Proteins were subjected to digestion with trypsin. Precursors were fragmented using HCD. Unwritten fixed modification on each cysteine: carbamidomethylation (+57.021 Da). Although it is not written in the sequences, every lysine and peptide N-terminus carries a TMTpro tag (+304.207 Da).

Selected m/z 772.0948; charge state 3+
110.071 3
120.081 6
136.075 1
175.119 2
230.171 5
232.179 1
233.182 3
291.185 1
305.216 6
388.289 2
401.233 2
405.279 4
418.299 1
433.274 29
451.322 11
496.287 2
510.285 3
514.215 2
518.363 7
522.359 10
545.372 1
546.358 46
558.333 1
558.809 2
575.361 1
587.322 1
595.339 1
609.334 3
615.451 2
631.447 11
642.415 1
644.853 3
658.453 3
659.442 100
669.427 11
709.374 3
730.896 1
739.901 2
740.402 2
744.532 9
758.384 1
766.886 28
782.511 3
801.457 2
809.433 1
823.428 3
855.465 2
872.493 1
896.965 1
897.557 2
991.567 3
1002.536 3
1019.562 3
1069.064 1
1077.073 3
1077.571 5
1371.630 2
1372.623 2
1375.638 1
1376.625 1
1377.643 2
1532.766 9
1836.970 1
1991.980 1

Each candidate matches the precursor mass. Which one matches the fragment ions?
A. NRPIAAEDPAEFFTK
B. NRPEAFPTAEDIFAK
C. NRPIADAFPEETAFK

Which one? B, NRPEAFPTAEDIFAK.

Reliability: almost certain
Annotation: 451.322: y1, 522.359: y2, 669.427: y3, 782.511: y4, 575.361: b2, 801.457: b4, 401.233: b4(2+), 872.493: b5, 1019.562: b6, 510.285: b6(2+), 558.809: b7(2+), 609.334: b8(2+), 644.853: b9(2+), 709.374: b10(2+), 1532.766: b11, 766.886: b11(2+), 823.428: b12(2+), 896.965: b13(2+), 558.333: b2-17, 855.465: b5-17, 1002.536: b6-17, 991.567: a6, 514.215: internal PTAED, 120.081: immonium F, 305.216: intact tag